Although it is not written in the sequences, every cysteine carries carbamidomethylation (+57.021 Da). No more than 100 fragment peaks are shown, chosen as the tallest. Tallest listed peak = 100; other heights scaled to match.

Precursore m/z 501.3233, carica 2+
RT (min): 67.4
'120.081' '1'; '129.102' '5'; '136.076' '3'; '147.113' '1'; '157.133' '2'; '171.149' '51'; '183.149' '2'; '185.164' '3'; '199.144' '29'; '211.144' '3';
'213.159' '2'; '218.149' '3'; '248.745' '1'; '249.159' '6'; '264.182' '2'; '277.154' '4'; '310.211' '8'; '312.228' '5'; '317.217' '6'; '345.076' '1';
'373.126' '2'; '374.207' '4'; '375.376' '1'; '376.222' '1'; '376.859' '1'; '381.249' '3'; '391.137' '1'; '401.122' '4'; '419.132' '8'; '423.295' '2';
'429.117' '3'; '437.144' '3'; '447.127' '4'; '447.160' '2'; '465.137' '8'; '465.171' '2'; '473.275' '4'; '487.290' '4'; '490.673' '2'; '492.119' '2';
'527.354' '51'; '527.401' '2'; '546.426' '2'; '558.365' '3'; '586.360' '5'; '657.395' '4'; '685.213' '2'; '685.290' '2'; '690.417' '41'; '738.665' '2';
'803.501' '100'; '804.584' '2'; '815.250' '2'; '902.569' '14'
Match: VVLYPLVAK
Chance of being right: 0.99
Modified residues: none; Formula: C50H84N10O11; Calculated mass: 1000.6321 Da; Explained intensity: 82%; Cleavages seen: 7 of 8; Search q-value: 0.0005; Protein match: AH receptor-interacting protein (AIP, O00170); Protein's organism: Homo sapiens; Observed mass: 1000.632 Da
Matched peaks: 803.50 [y7], 171.15 [a2], 527.35 [y5], 690.42 [y6], 199.14 [b2], 902.57 [y8], 310.21 [internal PLV], 317.22 [y3], 249.16 [internal LY-CO], 312.23 [b3], 129.10 [y1-H2O], 487.29 [internal LYPL], 473.28 [internal VLYP], 374.21 [internal LYP], 277.15 [internal LY], 211.14 [internal PL], 185.16 [internal VL-CO], 218.15 [y2], 381.25 [internal PLVA], 136.08 [Y immonium], 213.16 [internal VL], 183.15 [internal PL-CO], 264.18 [y5++], 376.22 [internal VLY], 147.11 [y1]

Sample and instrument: Species sampled: Homo sapiens. No digest: the peptides were measured without adding a protease. What were the spectra measured on? Orbitrap Fusion Lumos.